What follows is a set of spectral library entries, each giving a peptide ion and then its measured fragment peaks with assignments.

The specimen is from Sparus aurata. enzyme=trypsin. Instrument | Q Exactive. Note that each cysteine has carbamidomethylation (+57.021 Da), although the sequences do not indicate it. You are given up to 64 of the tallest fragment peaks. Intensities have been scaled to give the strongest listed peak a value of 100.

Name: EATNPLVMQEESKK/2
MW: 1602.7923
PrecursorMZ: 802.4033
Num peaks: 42
110.56 10
129.10 28 y(1)-H2O+
130.09 18 y(1)-NH3+
173.09 22 a(2)+
181.59 12
183.08 44 b(2)-H2O+
183.15 27 internal PL-CO
196.55 17
198.09 15 internal TN-H2O
201.09 30 b(2)+
211.14 21 internal PL
216.10 24 internal TN
266.11 12
283.03 15
284.12 13 b(3)-H2O+
310.21 20 internal PLV
317.22 15
325.39 12
335.14 30
362.24 23 y(3)+
398.17 23 b(4)-H2O+
411.12 11
413.12 11
416.18 16 b(4)+
442.24 13
449.63 13
493.56 14
495.22 15 b(5)-H2O+
553.34 16
594.82 32 y(10)++
731.37 13
748.38 23 y(6)+
786.21 15
853.25 14
879.43 93 y(7)+
912.48 15
978.49 58 y(8)+
1091.57 27 y(9)+
1182.93 12
1188.63 100 y(10)+
1255.51 13
1322.53 14
P(correct): 99%

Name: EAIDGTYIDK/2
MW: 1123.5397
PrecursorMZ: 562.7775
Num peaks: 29
81.12 9
84.08 14 immonium K-NH3
86.10 100 immonium L/I
90.86 9
92.49 24
110.07 11
112.09 8
121.84 9
122.79 9
124.22 10
144.41 15
147.11 17 y(1)+
173.09 19 a(2)+
175.12 18
180.49 10
201.09 23 b(2)+
262.14 23 y(2)+
277.02 12
315.25 10
380.84 10
452.15 10
459.13 10
622.67 13
689.35 10
696.36 16 y(6)+
811.38 43 y(7)+
1018.81 11
1029.46 11
1101.56 12
P(correct): 99%